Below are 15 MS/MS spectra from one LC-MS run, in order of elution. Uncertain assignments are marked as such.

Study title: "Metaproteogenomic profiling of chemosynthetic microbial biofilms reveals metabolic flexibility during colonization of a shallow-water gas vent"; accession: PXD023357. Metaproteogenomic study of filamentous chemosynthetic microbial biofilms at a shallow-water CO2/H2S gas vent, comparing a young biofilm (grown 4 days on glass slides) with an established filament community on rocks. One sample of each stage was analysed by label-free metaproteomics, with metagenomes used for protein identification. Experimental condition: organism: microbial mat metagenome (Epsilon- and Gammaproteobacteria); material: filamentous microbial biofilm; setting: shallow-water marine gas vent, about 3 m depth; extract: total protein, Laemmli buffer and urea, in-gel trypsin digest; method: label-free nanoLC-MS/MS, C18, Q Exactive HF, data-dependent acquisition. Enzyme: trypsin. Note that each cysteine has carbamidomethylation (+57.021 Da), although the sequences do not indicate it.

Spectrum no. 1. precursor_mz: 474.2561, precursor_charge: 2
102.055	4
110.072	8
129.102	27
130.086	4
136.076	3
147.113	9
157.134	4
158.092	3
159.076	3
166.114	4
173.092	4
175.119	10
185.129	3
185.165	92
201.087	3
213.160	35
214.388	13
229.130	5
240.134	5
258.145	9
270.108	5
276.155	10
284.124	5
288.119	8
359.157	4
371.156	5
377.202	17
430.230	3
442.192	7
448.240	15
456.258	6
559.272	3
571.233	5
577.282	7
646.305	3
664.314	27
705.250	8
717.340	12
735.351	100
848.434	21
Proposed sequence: unidentified

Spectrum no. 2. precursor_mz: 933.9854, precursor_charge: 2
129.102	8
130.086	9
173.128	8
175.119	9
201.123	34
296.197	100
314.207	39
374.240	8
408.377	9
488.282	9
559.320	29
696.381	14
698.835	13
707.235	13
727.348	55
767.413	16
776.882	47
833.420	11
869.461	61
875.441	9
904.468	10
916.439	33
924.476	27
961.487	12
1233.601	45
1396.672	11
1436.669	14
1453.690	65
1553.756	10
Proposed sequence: VTIVGYGSQGHAHANNLK via the M+1 peak
Chance of being right: 99%
Molecular formula: C81H128N26O25; Theoretical neutral mass: 1864.9544 Da; Explained intensity: 81%; Backbone bonds with an ion: 12 of 17
Fragment assignments:
129.102	8 (y1-18)
130.086	9 (y1-17)
173.128	8 (a2)
175.119	9 (?)
201.123	34 (b2)
296.197	100 (b3-18)
314.207	39 (b3)
374.240	8 (y3)
408.377	9 (?)
488.282	9 (y4)
559.320	29 (y5)
696.381	14 (y6)
698.835	13 (y13^2+)
707.235	13 (?)
727.348	55 (y14^2+)
767.413	16 (y7)
776.882	47 (y15^2+)
833.420	11 (y16^2+)
869.461	61 (?)
875.441	9 (y17-17^2+)
904.468	10 (y8)
916.439	33 (?)
924.476	27 (prec-18^2+)
961.487	12 (y9)
1233.601	45 (y12)
1396.672	11 (y13)
1436.669	14 (y14-17)
1453.690	65 (y14)
1553.756	10 (?)

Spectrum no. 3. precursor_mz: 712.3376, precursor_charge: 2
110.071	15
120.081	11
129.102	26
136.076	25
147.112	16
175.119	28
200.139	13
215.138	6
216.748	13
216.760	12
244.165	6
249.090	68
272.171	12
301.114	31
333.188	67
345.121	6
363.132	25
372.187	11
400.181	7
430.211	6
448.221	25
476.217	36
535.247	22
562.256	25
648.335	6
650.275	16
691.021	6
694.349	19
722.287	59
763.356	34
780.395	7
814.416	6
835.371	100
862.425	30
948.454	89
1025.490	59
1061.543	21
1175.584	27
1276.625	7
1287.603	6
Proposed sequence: M[Oxidation]TNIILCGGS[Formyl]GTR
Chance of being right: 75%
Other candidates: M[Oxidation]TNIILCGGSGT[Formyl]R (confidence 15%)
Fragment assignments under the best match:
110.071	15 (?)
120.081	11 (?)
129.102	26 (?)
136.076	25 (?)
147.112	16 (?)
175.119	28 (y1)
200.139	13 (?)
215.138	6 (?)
216.748	13 (?)
216.760	12 (?)
244.165	6 (?)
249.090	68 (b2)
272.171	12 (?)
301.114	31 (?)
333.188	67 (y3)
345.121	6 (b3-18)
363.132	25 (b3)
372.187	11 (?)
400.181	7 (?)
430.211	6 (?)
448.221	25 (a4)
476.217	36 (b4)
535.247	22 (?)
562.256	25 (y6)
648.335	6 (?)
650.275	16 (?)
691.021	6 (?)
694.349	19 (?)
722.287	59 (y7)
763.356	34 (?)
780.395	7 (?)
814.416	6 (?)
835.371	100 (y8)
862.425	30 (?)
948.454	89 (y9)
1025.490	59 (?)
1061.543	21 (y10)
1175.584	27 (y11)
1276.625	7 (y12)
1287.603	6 (?)

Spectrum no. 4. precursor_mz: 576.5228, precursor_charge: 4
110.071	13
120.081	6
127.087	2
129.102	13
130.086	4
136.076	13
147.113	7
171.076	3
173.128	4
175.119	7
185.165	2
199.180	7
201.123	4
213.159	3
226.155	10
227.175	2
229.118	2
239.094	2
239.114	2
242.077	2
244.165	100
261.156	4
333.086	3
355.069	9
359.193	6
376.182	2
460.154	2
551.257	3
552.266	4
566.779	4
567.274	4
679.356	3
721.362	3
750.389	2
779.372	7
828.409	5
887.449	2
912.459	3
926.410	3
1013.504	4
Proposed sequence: ESSISSGPPYCHLHAGGNLYR via the M+1 peak
Chance of being right: 90%
Molecular formula: C99H148N30O32S; Theoretical neutral mass: 2301.0597 Da; Explained intensity: 19%; Backbone bonds with an ion: 7 of 20
Fragment assignments:
110.071	13 (imm H)
120.081	6 (?)
127.087	2 (?)
129.102	13 (?)
130.086	4 (?)
136.076	13 (imm Y)
147.113	7 (?)
171.076	3 (?)
173.128	4 (?)
175.119	7 (y1)
185.165	2 (?)
199.180	7 (?)
201.123	4 (?)
213.159	3 (?)
226.155	10 (?)
227.175	2 (?)
229.118	2 (?)
239.094	2 (?)
239.114	2 (?)
242.077	2 (?)
244.165	100 (?)
261.156	4 (?)
333.086	3 (?)
355.069	9 (?)
359.193	6 (?)
376.182	2 (?)
460.154	2 (?)
551.257	3 (?)
552.266	4 (y14^3+)
566.779	4 (?)
567.274	4 (?)
679.356	3 (y6)
721.362	3 (?)
750.389	2 (y7)
779.372	7 (y13^2+)
828.409	5 (?)
887.449	2 (y8)
912.459	3 (?)
926.410	3 (b18^2+)
1013.504	4 (?)

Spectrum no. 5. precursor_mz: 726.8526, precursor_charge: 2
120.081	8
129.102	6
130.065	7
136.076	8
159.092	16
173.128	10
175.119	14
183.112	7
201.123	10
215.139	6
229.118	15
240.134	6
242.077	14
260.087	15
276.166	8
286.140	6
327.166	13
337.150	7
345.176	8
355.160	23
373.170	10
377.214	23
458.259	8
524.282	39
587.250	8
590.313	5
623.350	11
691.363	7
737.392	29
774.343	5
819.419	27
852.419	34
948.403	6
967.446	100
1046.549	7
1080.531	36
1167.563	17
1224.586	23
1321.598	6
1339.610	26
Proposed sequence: LN[Deamidated]GSIDDNVFTTR
Chance of being right: 98%
Molecular formula: C61H97N17O24; Theoretical neutral mass: 1451.6892 Da; Explained intensity: 75%; Backbone bonds with an ion: 12 of 12
Fragment assignments:
120.081	8 (imm F)
129.102	6 (?)
130.065	7 (?)
136.076	8 (?)
159.092	16 (?)
173.128	10 (?)
175.119	14 (y1)
183.112	7 (?)
201.123	10 (a2)
215.139	6 (?)
229.118	15 (b2)
240.134	6 (?)
242.077	14 (int. N[Deamidated]GS-18)
260.087	15 (int. N[Deamidated]GS)
276.166	8 (y2)
286.140	6 (b3)
327.166	13 (?)
337.150	7 (?)
345.176	8 (a4)
355.160	23 (b4-18)
373.170	10 (b4)
377.214	23 (y3)
458.259	8 (?)
524.282	39 (y4)
587.250	8 (?)
590.313	5 (?)
623.350	11 (y5)
691.363	7 (?)
737.392	29 (y6)
774.343	5 (?)
819.419	27 (?)
852.419	34 (y7)
948.403	6 (?)
967.446	100 (y8)
1046.549	7 (?)
1080.531	36 (y9)
1167.563	17 (y10)
1224.586	23 (y11)
1321.598	6 (y12-18)
1339.610	26 (y12)

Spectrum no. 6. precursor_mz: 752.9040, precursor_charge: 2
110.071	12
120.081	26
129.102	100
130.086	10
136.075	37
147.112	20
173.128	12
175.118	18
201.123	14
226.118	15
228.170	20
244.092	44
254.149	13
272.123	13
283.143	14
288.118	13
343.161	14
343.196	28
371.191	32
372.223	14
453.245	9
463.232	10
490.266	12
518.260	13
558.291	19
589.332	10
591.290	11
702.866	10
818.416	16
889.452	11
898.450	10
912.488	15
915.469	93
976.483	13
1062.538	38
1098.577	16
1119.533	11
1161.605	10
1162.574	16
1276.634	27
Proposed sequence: VKDVFPNIQNMAK via the M+1 peak
Chance of being right: 99%
Molecular formula: C67H110N18O19S; Theoretical neutral mass: 1502.7915 Da; Explained intensity: 56%; Backbone bonds with an ion: 9 of 12
Fragment assignments:
110.071	12 (?)
120.081	26 (imm F)
129.102	100 (y1-18)
130.086	10 (y1-17)
136.075	37 (?)
147.112	20 (y1)
173.128	12 (?)
175.118	18 (?)
201.123	14 (y2-17)
226.118	15 (?)
228.170	20 (b2)
244.092	44 (?)
254.149	13 (?)
272.123	13 (?)
283.143	14 (?)
288.118	13 (?)
343.161	14 (?)
343.196	28 (b3)
371.191	32 (?)
372.223	14 (?)
453.245	9 (int. PNIQ)
463.232	10 (y4)
490.266	12 (int. KDVF)
518.260	13 (?)
558.291	19 (?)
589.332	10 (b5)
591.290	11 (y5)
702.866	10 (y12^2+)
818.416	16 (y7)
889.452	11 (?)
898.450	10 (y8-17)
912.488	15 (?)
915.469	93 (y8)
976.483	13 (?)
1062.538	38 (y9)
1098.577	16 (?)
1119.533	11 (?)
1161.605	10 (y10)
1162.574	16 (?)
1276.634	27 (y11)

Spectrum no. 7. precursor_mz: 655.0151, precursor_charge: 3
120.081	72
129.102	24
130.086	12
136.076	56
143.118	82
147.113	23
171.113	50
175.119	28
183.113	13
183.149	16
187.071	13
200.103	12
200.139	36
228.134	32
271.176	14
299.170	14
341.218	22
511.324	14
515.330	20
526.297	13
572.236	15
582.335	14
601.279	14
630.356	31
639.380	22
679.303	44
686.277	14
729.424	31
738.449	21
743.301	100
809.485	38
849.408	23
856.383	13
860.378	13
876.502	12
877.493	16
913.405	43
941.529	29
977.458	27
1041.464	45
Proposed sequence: ANIVVLGAGTGGMPAAYELR via the M+3 peak
Chance of being right: 20%
Other candidates: ELLSKYDFPGDDIPIIK (confidence 15%)
Fragment assignments under the best match:
120.081	72 (?)
129.102	24 (?)
130.086	12 (?)
136.076	56 (imm Y)
143.118	82 (?)
147.113	23 (?)
171.113	50 (?)
175.119	28 (y1)
183.113	13 (?)
183.149	16 (?)
187.071	13 (?)
200.103	12 (?)
200.139	36 (?)
228.134	32 (?)
271.176	14 (a3)
299.170	14 (b3)
341.218	22 (?)
511.324	14 (?)
515.330	20 (?)
526.297	13 (?)
572.236	15 (?)
582.335	14 (?)
601.279	14 (?)
630.356	31 (?)
639.380	22 (?)
679.303	44 (?)
686.277	14 (?)
729.424	31 (?)
738.449	21 (b8)
743.301	100 (?)
809.485	38 (?)
849.408	23 (?)
856.383	13 (?)
860.378	13 (?)
876.502	12 (?)
877.493	16 (?)
913.405	43 (?)
941.529	29 (?)
977.458	27 (?)
1041.464	45 (?)

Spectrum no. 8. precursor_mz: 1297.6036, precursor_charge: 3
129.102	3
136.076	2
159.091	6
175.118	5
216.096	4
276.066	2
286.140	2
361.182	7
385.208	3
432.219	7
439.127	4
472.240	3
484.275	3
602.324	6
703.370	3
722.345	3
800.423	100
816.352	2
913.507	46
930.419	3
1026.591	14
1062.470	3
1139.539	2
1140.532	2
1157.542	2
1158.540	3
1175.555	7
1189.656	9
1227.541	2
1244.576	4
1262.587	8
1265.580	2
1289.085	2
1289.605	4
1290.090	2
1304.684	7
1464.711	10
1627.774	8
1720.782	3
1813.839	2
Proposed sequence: EDKIEMSLN[Deamidated]LSPTWSETNWYCDYILPTGLAGER via the M+1 peak
Chance of being right: 70%
Other candidates: EDKIEMSLNLSPTWSETN[Deamidated]WYCDYILPTGLAGER via the M+1 peak (confidence 15%)
Fragment assignments under the best match:
129.102	3 (?)
136.076	2 (imm Y)
159.091	6 (imm W)
175.118	5 (y1)
216.096	4 (int. TN)
276.066	2 (int. CD)
286.140	2 (int. SPT)
361.182	7 (y3)
385.208	3 (?)
432.219	7 (y4)
439.127	4 (int. YCD)
472.240	3 (?)
484.275	3 (?)
602.324	6 (y6)
703.370	3 (y7)
722.345	3 (?)
800.423	100 (y8)
816.352	2 (?)
913.507	46 (y9)
930.419	3 (?)
1026.591	14 (y10)
1062.470	3 (?)
1139.539	2 (?)
1140.532	2 (?)
1157.542	2 (b10-17)
1158.540	3 (b10-17 M+1)
1175.555	7 (?)
1189.656	9 (y11)
1227.541	2 (?)
1244.576	4 (b11-17)
1262.587	8 (?)
1265.580	2 (?)
1289.085	2 (?)
1289.605	4 (?)
1290.090	2 (?)
1304.684	7 (y12)
1464.711	10 (y13)
1627.774	8 (y14)
1720.782	3 (b29-18^2+)
1813.839	2 (y15)

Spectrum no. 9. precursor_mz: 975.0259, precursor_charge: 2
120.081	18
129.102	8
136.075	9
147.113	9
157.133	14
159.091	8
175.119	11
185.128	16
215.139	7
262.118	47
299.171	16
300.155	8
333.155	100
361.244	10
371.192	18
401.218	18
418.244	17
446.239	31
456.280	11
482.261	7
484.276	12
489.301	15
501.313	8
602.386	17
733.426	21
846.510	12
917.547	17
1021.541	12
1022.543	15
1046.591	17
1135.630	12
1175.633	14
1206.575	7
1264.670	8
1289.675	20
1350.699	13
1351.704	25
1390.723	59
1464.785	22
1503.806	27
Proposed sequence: AIEGIISELSN[Deamidated]YGVVNIR via the M+1 peak
Chance of being right: 80%
Fragment assignments:
120.081	18 (?)
129.102	8 (?)
136.075	9 (imm Y)
147.113	9 (?)
157.133	14 (a2)
159.091	8 (?)
175.119	11 (y1)
185.128	16 (b2)
215.139	7 (?)
262.118	47 (?)
299.171	16 (?)
300.155	8 (int. IEG)
333.155	100 (?)
361.244	10 (?)
371.192	18 (b4)
401.218	18 (?)
418.244	17 (?)
446.239	31 (?)
456.280	11 (?)
482.261	7 (?)
484.276	12 (b5)
489.301	15 (?)
501.313	8 (y4)
602.386	17 (?)
733.426	21 (?)
846.510	12 (?)
917.547	17 (?)
1021.541	12 (?)
1022.543	15 (y9)
1046.591	17 (?)
1135.630	12 (y10)
1175.633	14 (?)
1206.575	7 (?)
1264.670	8 (y11)
1289.675	20 (?)
1350.699	13 (?)
1351.704	25 (y12)
1390.723	59 (?)
1464.785	22 (y13)
1503.806	27 (?)

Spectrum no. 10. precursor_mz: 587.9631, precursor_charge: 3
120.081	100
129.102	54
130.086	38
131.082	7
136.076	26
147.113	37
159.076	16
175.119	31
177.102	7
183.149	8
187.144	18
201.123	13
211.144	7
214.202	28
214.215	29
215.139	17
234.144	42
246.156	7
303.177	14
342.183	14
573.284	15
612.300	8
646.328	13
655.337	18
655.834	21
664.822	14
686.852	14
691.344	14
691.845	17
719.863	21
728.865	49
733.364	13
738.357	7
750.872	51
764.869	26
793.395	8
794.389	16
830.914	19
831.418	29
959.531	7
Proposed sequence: TGFFSLPNALILSESK with a calcium ion in place of two protons (+37.947 Da) (unlocalised)
Chance of being right: 35%
Fragment assignments:
120.081	100 (imm F)
129.102	54 (y1-18)
130.086	38 (y1-17)
131.082	7 (a2)
136.076	26 (?)
147.113	37 (y1)
159.076	16 (b2)
175.119	31 (?)
177.102	7 (?)
183.149	8 (int. LP-28)
187.144	18 (?)
201.123	13 (int. SL)
211.144	7 (int. LP)
214.202	28 (?)
214.215	29 (?)
215.139	17 (?)
234.144	42 (y2)
246.156	7 (?)
303.177	14 (?)
342.183	14 (?)
573.284	15 (?)
612.300	8 (?)
646.328	13 (y12-18^2+)
655.337	18 (y12^2+)
655.834	21 (y12^2+ M+1)
664.822	14 (?)
686.852	14 (?)
691.344	14 (?)
691.845	17 (?)
719.863	21 (y13-18^2+)
728.865	49 (y13^2+)
733.364	13 (?)
738.357	7 (?)
750.872	51 (?)
764.869	26 (?)
793.395	8 (y14-18^2+)
794.389	16 (?)
830.914	19 (y15^2+)
831.418	29 (y15^2+ M+1)
959.531	7 (?)

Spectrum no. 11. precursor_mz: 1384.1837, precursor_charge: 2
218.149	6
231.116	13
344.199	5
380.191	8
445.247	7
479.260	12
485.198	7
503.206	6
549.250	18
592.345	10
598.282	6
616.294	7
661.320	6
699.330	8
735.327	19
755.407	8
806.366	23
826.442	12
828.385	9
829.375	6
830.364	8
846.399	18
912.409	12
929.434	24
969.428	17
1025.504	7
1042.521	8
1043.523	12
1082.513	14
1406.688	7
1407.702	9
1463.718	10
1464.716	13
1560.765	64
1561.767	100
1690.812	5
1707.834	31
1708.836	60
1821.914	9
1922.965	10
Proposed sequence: none found

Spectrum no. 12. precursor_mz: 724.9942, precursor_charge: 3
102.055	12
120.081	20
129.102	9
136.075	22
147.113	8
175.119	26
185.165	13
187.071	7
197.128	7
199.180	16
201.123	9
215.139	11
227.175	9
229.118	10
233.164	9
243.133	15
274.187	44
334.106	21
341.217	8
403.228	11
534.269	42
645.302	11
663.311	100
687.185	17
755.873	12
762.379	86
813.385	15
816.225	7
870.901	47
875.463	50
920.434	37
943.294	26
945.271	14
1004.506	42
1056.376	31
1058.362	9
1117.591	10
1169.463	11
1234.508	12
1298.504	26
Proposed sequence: ADM[Oxidation]VDDEELLELVEMEVR, carrying a sodium ion in place of a proton (+21.982 Da) at an undetermined site
Chance of being right: 90%
Fragment assignments:
102.055	12 (imm E)
120.081	20 (?)
129.102	9 (?)
136.075	22 (?)
147.113	8 (?)
175.119	26 (y1)
185.165	13 (?)
187.071	7 (b2)
197.128	7 (?)
199.180	16 (int. LL-28)
201.123	9 (int. VE-28)
215.139	11 (int. EL-28)
227.175	9 (int. LL)
229.118	10 (int. VE)
233.164	9 (?)
243.133	15 (int. EL)
274.187	44 (y2)
334.106	21 (b3)
341.217	8 (?)
403.228	11 (y3)
534.269	42 (y4)
645.302	11 (y5-18)
663.311	100 (y5)
687.185	17 (?)
755.873	12 (y12^2+)
762.379	86 (y6)
813.385	15 (y13^2+)
816.225	7 (?)
870.901	47 (y14^2+)
875.463	50 (y7)
920.434	37 (y15^2+)
943.294	26 (b8)
945.271	14 (?)
1004.506	42 (y8)
1056.376	31 (b9)
1058.362	9 (?)
1117.591	10 (y9)
1169.463	11 (b10)
1234.508	12 (b11-64)
1298.504	26 (b11)

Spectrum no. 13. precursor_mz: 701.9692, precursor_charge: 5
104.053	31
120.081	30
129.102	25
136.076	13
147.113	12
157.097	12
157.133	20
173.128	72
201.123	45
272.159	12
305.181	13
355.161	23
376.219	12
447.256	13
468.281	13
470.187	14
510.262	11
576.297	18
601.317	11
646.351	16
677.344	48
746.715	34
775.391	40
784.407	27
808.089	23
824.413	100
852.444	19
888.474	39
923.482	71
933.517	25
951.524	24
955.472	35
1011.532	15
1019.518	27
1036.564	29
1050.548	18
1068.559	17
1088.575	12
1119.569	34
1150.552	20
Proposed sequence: VGVLHSLSGTMAISETTLKDTMLMLIDEQNKK via the M+2 peak
Chance of being right: 90%
Molecular formula: C150H259N39O50S3; Theoretical neutral mass: 3502.8085 Da; Explained intensity: 27%; Backbone bonds with an ion: 8 of 31
Fragment assignments:
104.053	31 (imm M)
120.081	30 (?)
129.102	25 (a2)
136.076	13 (?)
147.113	12 (y1)
157.097	12 (b2)
157.133	20 (?)
173.128	72 (?)
201.123	45 (?)
272.159	12 (int. AIS)
305.181	13 (?)
355.161	23 (?)
376.219	12 (?)
447.256	13 (?)
468.281	13 (?)
470.187	14 (?)
510.262	11 (?)
576.297	18 (?)
601.317	11 (?)
646.351	16 (y5)
677.344	48 (?)
746.715	34 (y19^3+)
775.391	40 (?)
784.407	27 (y20^3+)
808.089	23 (y21^3+)
824.413	100 (?)
852.444	19 (?)
888.474	39 (?)
923.482	71 (?)
933.517	25 (b10-18)
951.524	24 (b10)
955.472	35 (?)
1011.532	15 (y17^2+)
1019.518	27 (?)
1036.564	29 (?)
1050.548	18 (?)
1068.559	17 (?)
1088.575	12 (?)
1119.569	34 (y19^2+)
1150.552	20 (?)

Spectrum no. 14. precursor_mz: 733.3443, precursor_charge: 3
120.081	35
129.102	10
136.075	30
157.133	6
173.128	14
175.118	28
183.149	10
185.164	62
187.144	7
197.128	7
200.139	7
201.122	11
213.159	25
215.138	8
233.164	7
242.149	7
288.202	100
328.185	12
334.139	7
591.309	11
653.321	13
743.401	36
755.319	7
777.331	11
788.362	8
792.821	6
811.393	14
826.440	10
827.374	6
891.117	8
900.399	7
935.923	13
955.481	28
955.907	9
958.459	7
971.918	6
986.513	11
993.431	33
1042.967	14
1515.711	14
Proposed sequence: IVDAFVPLSEMFGYSTDLR, carrying a calcium ion in place of two protons (+37.947 Da) at an undetermined site
Chance of being right: 90%
Fragment assignments:
120.081	35 (imm F)
129.102	10 (?)
136.075	30 (imm Y)
157.133	6 (?)
173.128	14 (int. LS-28)
175.118	28 (y1)
183.149	10 (?)
185.164	62 (a2)
187.144	7 (?)
197.128	7 (int. VP)
200.139	7 (?)
201.122	11 (int. LS)
213.159	25 (b2)
215.138	8 (?)
233.164	7 (?)
242.149	7 (?)
288.202	100 (y2)
328.185	12 (b3)
334.139	7 (int. DAF)
591.309	11 (y5)
653.321	13 (?)
743.401	36 (?)
755.319	7 (?)
777.331	11 (y13^2+)
788.362	8 (?)
792.821	6 (?)
811.393	14 (y7)
826.440	10 (?)
827.374	6 (?)
891.117	8 (?)
900.399	7 (y15^2+)
935.923	13 (y16^2+)
955.481	28 (?)
955.907	9 (?)
958.459	7 (y8)
971.918	6 (?)
986.513	11 (?)
993.431	33 (y17^2+)
1042.967	14 (y18^2+)
1515.711	14 (?)

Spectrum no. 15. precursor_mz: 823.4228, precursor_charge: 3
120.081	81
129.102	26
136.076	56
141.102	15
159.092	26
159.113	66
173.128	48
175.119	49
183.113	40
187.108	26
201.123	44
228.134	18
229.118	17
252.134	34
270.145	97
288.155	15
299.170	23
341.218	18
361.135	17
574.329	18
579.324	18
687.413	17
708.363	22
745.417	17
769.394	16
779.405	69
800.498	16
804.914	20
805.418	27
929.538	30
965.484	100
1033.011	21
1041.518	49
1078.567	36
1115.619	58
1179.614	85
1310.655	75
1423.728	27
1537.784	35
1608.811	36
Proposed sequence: LSSVGSDTLANLMTLWAEEFKR
Chance of being right: 99%
Molecular formula: C109H174N28O35S; Theoretical neutral mass: 2467.2417 Da; Explained intensity: 79%; Backbone bonds with an ion: 14 of 21
Fragment assignments:
120.081	81 (imm F)
129.102	26 (?)
136.076	56 (?)
141.102	15 (?)
159.092	26 (imm W)
159.113	66 (int. SV-28)
173.128	48 (a2)
175.119	49 (y1)
183.113	40 (b2-18)
187.108	26 (int. SV)
201.123	44 (b2)
228.134	18 (int. NL)
229.118	17 (?)
252.134	34 (?)
270.145	97 (b3-18)
288.155	15 (b3)
299.170	23 (int. LAN)
341.218	18 (?)
361.135	17 (int. GSDT)
574.329	18 (?)
579.324	18 (y4)
687.413	17 (?)
708.363	22 (y5)
745.417	17 (?)
769.394	16 (y12^2+)
779.405	69 (y6)
800.498	16 (?)
804.914	20 (y13^2+)
805.418	27 (y13^2+ M+1)
929.538	30 (?)
965.484	100 (y7)
1033.011	21 (y18-17^2+)
1041.518	49 (y18^2+)
1078.567	36 (y8)
1115.619	58 (?)
1179.614	85 (y9)
1310.655	75 (y10)
1423.728	27 (y11)
1537.784	35 (y12)
1608.811	36 (y13)